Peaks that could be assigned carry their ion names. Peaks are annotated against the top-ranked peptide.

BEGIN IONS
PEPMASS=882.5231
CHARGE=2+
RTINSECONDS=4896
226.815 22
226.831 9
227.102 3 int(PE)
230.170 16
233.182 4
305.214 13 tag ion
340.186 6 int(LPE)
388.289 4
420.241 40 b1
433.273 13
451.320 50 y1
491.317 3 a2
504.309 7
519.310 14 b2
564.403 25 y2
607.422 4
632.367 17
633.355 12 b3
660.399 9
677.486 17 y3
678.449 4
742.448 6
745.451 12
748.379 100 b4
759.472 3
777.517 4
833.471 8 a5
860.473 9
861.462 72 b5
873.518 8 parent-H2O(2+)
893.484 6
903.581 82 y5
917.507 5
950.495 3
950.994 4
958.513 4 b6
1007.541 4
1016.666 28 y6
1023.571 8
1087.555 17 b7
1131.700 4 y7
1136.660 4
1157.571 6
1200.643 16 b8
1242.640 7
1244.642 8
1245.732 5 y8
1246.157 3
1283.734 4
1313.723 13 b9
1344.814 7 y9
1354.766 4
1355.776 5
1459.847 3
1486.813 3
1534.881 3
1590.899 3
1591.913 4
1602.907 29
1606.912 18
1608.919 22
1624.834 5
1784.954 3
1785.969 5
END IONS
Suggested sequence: [TMTpro]-DVNDLPELLK[TMTpro]
Assignment confidence: confident
PTMs: a TMTpro tag on the N-terminus and a TMTpro tag on K10 | Calculated mass: 1763.0326 Da | Precursor error: -0.5 ppm | Share of listed intensity explained: 64% | Backbone bonds with an ion: 9 of 9 | Order not shown by the fragments: none

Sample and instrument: Protease for the digest: trypsin. MS/MS acquired on Orbitrap Fusion Lumos.